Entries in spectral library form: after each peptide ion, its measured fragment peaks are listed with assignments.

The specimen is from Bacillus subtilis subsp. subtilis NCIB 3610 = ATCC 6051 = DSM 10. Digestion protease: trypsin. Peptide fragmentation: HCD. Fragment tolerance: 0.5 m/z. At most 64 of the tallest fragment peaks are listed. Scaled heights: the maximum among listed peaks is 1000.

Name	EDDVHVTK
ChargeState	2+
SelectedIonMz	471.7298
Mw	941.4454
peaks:
209.05 ; intensité 113
212.12 ; intensité 73
217.17 ; intensité 84 "a2"
225.12 ; intensité 47
227.08 ; intensité 143 "b2-H2O"
228.12 ; intensité 56
230.09 ; intensité 98 "y2-H2O"
237.18 ; intensité 281
242.63 ; intensité 114 "y4(2+)"
245.15 ; intensité 98 "b2"
248.21 ; intensité 372 "y2"
271.09 ; intensité 47
276.19 ; intensité 47
292.43 ; intensité 127 "y5(2+)"
324.14 ; intensité 46
325.24 ; intensité 63
326.23 ; intensité 46
336.32 ; intensité 63
337.15 ; intensité 48
338.19 ; intensité 69
341.13 ; intensité 94
342.10 ; intensité 188 "b3-H2O"
347.22 ; intensité 265 "y3"
349.83 ; intensité 112 "y6(2+)"
352.16 ; intensité 121
356.07 ; intensité 44
360.08 ; intensité 77 "b3"
386.78 ; intensité 76
407.33 ; intensité 93 "y7(2+)"
409.17 ; intensité 75
413.14 ; intensité 95
422.15 ; intensité 54
432.06 ; intensité 44
451.25 ; intensité 71
454.06 ; intensité 233
455.19 ; intensité 93
462.88 ; intensité 1000 "parent-H2O(2+)"
466.11 ; intensité 65
467.16 ; intensité 80 "y4-NH3"
484.20 ; intensité 394 "y4"
485.14 ; intensité 86 "y4+i"
512.14 ; intensité 60
538.18 ; intensité 80
550.11 ; intensité 138
566.40 ; intensité 62
578.13 ; intensité 360 "b5-H2O"
579.15 ; intensité 66 "b5-H2O+i"
583.29 ; intensité 121 "y5"
596.17 ; intensité 64 "b5"
649.14 ; intensité 54
672.29 ; intensité 69
673.23 ; intensité 64
677.19 ; intensité 132 "b6-H2O"
698.23 ; intensité 175 "y6"
699.35 ; intensité 59 "y6+i"
701.16 ; intensité 339
702.17 ; intensité 87
716.25 ; intensité 54
760.20 ; intensité 50
778.26 ; intensité 65 "b7-H2O"
796.36 ; intensité 80
813.25 ; intensité 91 "y7"
814.29 ; intensité 300
815.31 ; intensité 108
$$$$
Probability: 0.99

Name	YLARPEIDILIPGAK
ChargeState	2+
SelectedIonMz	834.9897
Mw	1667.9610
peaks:
200.37 ; intensité 18
201.06 ; intensité 21 "y2-NH3"
215.22 ; intensité 16
218.16 ; intensité 86 "y2"
226.14 ; intensité 166
227.19 ; intensité 70
228.15 ; intensité 34
235.06 ; intensité 16
243.11 ; intensité 32
244.24 ; intensité 71
249.09 ; intensité 39 "a2"
257.00 ; intensité 17
260.20 ; intensité 31
270.14 ; intensité 17
275.09 ; intensité 95 "y3"
277.19 ; intensité 23 "b2"
283.10 ; intensité 26
296.14 ; intensité 16
298.26 ; intensité 22
312.25 ; intensité 17
317.20 ; intensité 18
324.14 ; intensité 19
354.19 ; intensité 64 "y4-H2O"
355.20 ; intensité 31
358.30 ; intensité 16
372.20 ; intensité 1000 "y4"
373.19 ; intensité 85 "y4+i"
373.99 ; intensité 25
454.95 ; intensité 28
455.76 ; intensité 18
457.13 ; intensité 16
466.83 ; intensité 18
479.92 ; intensité 67
485.30 ; intensité 68 "y5"
496.30 ; intensité 20
502.10 ; intensité 17
504.34 ; intensité 60 "b4"
536.37 ; intensité 46
578.44 ; intensité 46
583.31 ; intensité 15
592.74 ; intensité 19
607.11 ; intensité 22
663.18 ; intensité 20
682.25 ; intensité 29
711.60 ; intensité 22 "y7"
720.24 ; intensité 28
721.95 ; intensité 32
730.28 ; intensité 23 "b6"
734.80 ; intensité 16
736.10 ; intensité 18
807.26 ; intensité 16
817.44 ; intensité 40
958.45 ; intensité 302 "b8"
959.64 ; intensité 52 "b8+i"
1003.59 ; intensité 16
1071.53 ; intensité 135 "b9"
1072.55 ; intensité 73 "b9+i"
1154.55 ; intensité 34
1155.57 ; intensité 74
1156.65 ; intensité 118 "a10"
1157.71 ; intensité 43
1165.65 ; intensité 22 "y11"
1184.62 ; intensité 286 "b10"
1185.65 ; intensité 89 "b10+i"
$$$$
Probability: 0.99